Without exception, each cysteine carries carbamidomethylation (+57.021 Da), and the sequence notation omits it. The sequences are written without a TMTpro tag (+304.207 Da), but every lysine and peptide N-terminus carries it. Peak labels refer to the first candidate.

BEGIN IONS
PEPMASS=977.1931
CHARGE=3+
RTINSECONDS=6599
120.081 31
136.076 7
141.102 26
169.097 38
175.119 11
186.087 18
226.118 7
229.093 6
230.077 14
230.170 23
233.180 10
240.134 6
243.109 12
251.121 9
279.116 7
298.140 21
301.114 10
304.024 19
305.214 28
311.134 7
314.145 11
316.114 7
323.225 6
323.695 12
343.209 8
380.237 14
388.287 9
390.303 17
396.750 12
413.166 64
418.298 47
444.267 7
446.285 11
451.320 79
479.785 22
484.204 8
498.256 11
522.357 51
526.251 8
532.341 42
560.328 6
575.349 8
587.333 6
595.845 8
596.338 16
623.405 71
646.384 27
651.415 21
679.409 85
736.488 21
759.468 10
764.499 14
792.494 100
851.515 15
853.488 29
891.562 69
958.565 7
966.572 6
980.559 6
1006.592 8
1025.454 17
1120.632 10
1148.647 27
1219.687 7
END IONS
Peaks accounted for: 792.494: b4 | 679.409: b3 | 451.320: y1 | 623.405: y3 | 891.562: b5 | 413.166: internal PAED | 522.357: y2 | 418.298: b1 | 532.341: b2 | 169.097: internal AP | 120.081: imm. F | 305.214: whole tag | 1148.647: y8 | 141.102: internal AP-CO | 651.415: a3 | 298.140: internal PAE | 736.488: y4 | 186.087: internal NA | 390.303: a1 | 851.515: y5 | 764.499: a4 | 243.109: internal NAG | 314.145: internal AGGQ | 251.121: internal FM-CO | 526.251: internal PAEDI | 279.116: internal FM | 316.114: internal AED | 1219.687: y9 | 980.559: y6 | 240.134: internal APA | 229.093: internal NN
Leading candidate: INFLVNNAGGQFMAPAEDITAK (almost certain)
PTMs: only the fixed ones
Elemental formula: C119[13C]14H211N29[15N]4O38S
Monoisotopic mass: 2928.5665 Da
Error: -3.1 ppm
Matched intensity: 71%
Bond coverage: 13 of 21
From protein: Peroxisomal trans-2-enoyl-CoA reductase (Pecr, Q9WVK3)
Position in protein: 101-122
Species: Rattus norvegicus
Neutral mass: 2928.557 Da
Stretches of unproven order: N6-M13, P15-A16

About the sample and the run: Material from Rattus norvegicus was analysed. Experimental condition: strain: Wistar (RjHan:WI), male; material: liver; fraction: 1. Digestion of the proteins employed trypsin. Mass spectrometer Q Exactive HF, fragmentation HCD.